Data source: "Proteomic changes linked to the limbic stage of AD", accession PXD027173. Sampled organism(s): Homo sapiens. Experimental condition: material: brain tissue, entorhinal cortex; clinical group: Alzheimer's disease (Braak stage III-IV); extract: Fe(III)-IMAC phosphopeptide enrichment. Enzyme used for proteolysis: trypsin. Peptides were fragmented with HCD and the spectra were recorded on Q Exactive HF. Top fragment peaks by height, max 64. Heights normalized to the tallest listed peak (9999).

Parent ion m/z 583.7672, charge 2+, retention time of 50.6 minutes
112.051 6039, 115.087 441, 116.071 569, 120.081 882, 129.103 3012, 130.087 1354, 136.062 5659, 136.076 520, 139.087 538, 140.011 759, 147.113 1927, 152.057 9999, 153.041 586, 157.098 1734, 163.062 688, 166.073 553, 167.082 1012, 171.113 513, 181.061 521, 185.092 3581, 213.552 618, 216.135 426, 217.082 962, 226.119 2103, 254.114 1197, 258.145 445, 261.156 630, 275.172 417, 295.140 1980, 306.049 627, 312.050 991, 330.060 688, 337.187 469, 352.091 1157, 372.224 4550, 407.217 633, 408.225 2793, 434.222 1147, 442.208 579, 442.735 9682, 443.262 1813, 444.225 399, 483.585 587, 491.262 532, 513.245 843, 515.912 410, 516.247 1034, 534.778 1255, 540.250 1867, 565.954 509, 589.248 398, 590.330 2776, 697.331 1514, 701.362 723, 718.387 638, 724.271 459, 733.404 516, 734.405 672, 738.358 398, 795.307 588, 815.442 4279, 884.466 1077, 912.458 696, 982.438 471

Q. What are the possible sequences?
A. SPS(ph)PQFAPQK - near certain, 99%

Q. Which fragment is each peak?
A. 120.081 (F immonium); 129.103 (y1-18); 130.087 (y1-17); 147.113 (y1); 157.098 (a2); 167.082 (b2-18); 185.092 (b2); 226.119 (internal PQ); 254.114 (b3-98); 258.145 (y2-17); 275.172 (y2); 352.091 (b3); 372.224 (y3); 408.225 (y7^2+); 442.735 (y8-98^2+); 443.262 (y4); 444.225 (internal PQFA); 491.262 (y9-98^2+); 534.778 (parent-98^2+); 540.250 (y9^2+); 590.330 (y5); 697.331 (b7-98); 701.362 (y6-17); 718.387 (y6); 724.271 (b6); 795.307 (b7); 815.442 (y7); 884.466 (y8-98); 982.438 (y8)